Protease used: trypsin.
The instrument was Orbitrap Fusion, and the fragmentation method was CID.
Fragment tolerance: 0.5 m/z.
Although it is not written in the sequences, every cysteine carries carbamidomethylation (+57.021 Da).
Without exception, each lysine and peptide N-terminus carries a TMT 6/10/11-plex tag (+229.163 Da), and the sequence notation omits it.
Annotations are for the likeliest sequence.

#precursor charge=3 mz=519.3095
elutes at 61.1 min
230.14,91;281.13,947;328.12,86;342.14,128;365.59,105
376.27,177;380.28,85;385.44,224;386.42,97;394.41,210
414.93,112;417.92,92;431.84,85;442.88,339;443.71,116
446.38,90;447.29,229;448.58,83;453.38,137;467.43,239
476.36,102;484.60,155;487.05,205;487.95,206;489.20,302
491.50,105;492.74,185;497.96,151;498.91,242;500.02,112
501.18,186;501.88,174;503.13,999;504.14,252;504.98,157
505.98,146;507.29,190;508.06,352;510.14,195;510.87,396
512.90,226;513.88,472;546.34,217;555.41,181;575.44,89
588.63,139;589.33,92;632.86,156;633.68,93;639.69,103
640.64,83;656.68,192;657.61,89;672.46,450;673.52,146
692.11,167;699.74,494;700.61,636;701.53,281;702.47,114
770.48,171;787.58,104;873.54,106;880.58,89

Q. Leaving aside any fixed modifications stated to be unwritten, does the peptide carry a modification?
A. No.

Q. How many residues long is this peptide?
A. Its length is 10 residues.

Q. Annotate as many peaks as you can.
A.
ion	m/z
y1	376.27
y2	447.29
y3	575.44
y4	672.46
b5 2+	394.41
b6 2+	442.88
b7 2+	491.50
b8 2+	555.41
y5 2+ or b5-H2O 2+	385.44
y4 iso1	673.52

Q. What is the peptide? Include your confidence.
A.
  RIACGPPQAK [very strong]

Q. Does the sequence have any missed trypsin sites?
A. Cleavage did not occur after R1; the total is 1.

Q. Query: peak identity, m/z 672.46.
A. The signal at m/z 672.46 is annotated y4: the last 4 residues (PQAK), charge 1+.